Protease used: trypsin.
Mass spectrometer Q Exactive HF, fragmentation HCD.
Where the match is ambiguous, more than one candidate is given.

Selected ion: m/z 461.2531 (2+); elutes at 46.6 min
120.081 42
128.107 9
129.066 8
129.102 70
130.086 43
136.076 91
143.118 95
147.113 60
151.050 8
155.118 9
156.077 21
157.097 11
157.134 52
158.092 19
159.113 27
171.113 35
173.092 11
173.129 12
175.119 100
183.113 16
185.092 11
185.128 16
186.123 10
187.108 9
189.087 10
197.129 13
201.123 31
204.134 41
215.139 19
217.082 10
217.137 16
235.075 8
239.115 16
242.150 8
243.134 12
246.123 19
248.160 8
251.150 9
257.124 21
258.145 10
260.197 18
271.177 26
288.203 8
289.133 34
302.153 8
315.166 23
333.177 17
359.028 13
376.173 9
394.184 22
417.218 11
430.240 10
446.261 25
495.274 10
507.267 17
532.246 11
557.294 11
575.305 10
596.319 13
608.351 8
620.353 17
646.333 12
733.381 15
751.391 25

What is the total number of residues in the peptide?
The peptide is 8 residues long.

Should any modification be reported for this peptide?
No, none to report.

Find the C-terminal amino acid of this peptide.
Residue: histidine (H).

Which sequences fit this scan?
AVMLLHTH (confidence 99%)

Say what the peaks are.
[(143.12, "a2"), (156.08, "y1"), (171.11, "b2"), (239.12, "y2-H2O"), (257.12, "y2"), (302.15, "b3"), (376.17, "y3-H2O"), (394.18, "y3"), (495.27, "internal MLLH"), (507.27, "y4"), (620.35, "y5"), (733.38, "y6-H2O"), (751.39, "y6")]